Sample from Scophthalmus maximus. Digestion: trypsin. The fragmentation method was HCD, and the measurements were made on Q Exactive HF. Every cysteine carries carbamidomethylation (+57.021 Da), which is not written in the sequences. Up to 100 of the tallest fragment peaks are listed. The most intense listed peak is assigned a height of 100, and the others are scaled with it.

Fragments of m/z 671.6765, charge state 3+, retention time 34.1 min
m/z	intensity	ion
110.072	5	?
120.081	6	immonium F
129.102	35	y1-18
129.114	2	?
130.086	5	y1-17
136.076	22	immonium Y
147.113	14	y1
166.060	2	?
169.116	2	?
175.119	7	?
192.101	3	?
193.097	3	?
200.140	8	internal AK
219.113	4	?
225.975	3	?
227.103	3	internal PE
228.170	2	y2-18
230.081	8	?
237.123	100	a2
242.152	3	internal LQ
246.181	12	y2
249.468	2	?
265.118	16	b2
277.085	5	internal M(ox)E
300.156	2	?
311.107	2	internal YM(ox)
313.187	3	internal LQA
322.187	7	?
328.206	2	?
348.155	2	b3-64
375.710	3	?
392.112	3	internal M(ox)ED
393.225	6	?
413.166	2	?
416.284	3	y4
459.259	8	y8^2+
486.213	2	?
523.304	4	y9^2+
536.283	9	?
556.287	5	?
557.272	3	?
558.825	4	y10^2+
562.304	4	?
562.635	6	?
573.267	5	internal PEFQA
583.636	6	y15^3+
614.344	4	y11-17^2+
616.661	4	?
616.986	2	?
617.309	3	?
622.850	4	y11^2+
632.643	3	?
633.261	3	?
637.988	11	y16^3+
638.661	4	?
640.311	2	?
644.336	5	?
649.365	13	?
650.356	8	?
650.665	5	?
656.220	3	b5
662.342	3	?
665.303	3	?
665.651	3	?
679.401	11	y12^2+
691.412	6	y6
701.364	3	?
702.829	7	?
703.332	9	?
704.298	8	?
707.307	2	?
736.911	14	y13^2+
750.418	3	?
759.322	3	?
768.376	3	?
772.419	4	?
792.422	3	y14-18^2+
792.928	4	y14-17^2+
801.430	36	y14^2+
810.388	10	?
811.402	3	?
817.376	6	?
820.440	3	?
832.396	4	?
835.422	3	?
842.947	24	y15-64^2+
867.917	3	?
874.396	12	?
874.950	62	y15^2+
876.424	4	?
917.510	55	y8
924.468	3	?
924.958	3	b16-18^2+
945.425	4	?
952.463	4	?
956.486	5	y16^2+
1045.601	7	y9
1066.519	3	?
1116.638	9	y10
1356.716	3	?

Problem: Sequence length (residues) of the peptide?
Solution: Peptide length = 17 residues.

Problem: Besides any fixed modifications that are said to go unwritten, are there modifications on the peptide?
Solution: Yes, this peptide carries oxidation on M3.

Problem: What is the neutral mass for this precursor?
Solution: 2012.008 Da, i.e. (m/z − 1.00728) × 3.

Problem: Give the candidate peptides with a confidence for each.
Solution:
* TYM(ox)EDLQAKPEFQAVVK: 90%
Likely also present: VHLDAITSDNAGNM(ox)YAFR, charge 3, m/z 670.98; its peaks: y1 = 175.119, y2 = 322.187, y3 = 393.225, b5 = 536.283, y4 = 556.287, b6 = 649.365, b7 = 750.418, y8 = 945.425, b10 = 1066.519